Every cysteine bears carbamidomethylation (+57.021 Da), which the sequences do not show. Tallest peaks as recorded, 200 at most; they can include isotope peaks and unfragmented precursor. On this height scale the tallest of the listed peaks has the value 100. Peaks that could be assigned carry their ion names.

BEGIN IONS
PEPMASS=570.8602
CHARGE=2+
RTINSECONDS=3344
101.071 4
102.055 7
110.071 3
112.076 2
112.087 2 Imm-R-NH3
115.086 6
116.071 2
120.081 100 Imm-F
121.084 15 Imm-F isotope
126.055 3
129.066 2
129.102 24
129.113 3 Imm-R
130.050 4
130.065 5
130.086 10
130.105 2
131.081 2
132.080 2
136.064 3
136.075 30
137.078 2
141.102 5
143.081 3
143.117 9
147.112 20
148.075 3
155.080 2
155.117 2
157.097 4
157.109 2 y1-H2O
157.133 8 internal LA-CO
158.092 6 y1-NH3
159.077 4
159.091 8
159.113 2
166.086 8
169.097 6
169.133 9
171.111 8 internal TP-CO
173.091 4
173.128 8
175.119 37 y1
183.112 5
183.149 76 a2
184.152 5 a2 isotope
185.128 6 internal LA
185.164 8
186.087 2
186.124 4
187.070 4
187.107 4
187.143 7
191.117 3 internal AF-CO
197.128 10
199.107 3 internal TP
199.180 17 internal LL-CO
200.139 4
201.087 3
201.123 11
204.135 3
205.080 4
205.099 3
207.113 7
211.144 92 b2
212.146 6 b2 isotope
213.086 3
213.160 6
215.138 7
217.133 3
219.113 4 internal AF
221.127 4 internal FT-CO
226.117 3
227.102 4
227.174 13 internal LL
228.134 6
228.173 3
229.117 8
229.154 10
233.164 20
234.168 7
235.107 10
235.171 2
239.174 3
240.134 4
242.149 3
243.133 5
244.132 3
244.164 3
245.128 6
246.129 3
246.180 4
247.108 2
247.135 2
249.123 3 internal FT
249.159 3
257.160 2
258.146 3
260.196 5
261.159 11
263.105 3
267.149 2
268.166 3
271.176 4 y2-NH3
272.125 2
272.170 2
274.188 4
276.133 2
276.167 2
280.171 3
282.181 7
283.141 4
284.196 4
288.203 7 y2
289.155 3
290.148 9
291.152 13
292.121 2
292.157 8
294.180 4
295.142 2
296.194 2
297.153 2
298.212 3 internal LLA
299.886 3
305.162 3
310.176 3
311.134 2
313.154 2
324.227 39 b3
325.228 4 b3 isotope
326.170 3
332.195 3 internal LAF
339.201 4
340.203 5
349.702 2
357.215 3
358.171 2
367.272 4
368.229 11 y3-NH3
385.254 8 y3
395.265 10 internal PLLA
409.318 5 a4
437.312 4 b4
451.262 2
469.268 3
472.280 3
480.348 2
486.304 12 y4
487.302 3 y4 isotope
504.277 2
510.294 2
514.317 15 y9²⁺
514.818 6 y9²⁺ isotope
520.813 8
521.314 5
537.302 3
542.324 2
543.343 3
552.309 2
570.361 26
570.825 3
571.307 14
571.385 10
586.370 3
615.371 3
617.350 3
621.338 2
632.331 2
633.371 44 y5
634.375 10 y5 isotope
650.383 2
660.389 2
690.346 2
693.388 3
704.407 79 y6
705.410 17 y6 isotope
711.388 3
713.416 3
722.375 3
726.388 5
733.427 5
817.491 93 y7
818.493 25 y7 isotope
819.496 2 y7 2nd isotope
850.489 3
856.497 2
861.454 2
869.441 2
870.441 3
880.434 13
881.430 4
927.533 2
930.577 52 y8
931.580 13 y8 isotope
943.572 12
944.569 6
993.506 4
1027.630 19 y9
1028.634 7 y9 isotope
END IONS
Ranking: {"LPLLAFTPLR": "99%"}
Modified residues: none
Elemental formula: C56H93N13O12
Intensity explained: 55%
Backbone bonds with an ion: 9 of 9
Observed mass: 1139.706 Da
Order not fixed by the main ion series: none

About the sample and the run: Experimental condition: organism: Homo sapiens; material: dental calculus; extract: EDTA demineralization, FASP tryptic digest. The peptides result from digestion with trypsin. The measurements were made on Q Exactive HF.